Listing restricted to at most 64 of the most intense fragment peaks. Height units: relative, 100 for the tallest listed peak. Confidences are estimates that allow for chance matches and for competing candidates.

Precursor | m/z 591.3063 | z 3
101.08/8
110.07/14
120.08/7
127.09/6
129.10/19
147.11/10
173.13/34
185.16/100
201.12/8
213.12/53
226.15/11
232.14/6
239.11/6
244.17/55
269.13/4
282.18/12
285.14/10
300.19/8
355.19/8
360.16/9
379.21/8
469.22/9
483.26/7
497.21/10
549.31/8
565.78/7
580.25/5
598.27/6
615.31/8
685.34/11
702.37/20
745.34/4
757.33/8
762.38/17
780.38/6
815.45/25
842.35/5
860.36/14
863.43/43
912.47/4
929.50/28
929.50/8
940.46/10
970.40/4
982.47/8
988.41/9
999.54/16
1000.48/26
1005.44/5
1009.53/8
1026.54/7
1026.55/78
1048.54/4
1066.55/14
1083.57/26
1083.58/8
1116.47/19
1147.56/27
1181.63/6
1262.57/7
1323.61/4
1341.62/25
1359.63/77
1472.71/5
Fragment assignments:
- 244.17: y2
- 615.31: y5
- 762.38: y6
- 863.43: y7
- 1000.48: y8
- 1147.56: y9
- 1262.57: y10
- 1359.63: y11
- 1472.71: y12
- 780.38: y13(2+)
- 300.19: b3
- 226.15: y2-18
- 982.47: y8-18
- 1341.62: y11-18
- 282.18: b3-18
- 185.16: a2
- 173.13: SL-28 internal
- 201.12: SL internal
- 239.11: HT internal
- 285.14: FH internal
- 360.16: PDF internal
- 497.21: PDFH internal
- 110.07: imm H
- 120.08: imm F
Putative IDs:
#1 IVSLPDFHTFDQQPK	99%
PTMs: none
Calculated monoisotopic mass: 1770.8941 Da
Matched intensity: 51%
Cleavages seen: 10 of 14
Observed mass: 1770.897 Da

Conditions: The proteins underwent trypsin digestion.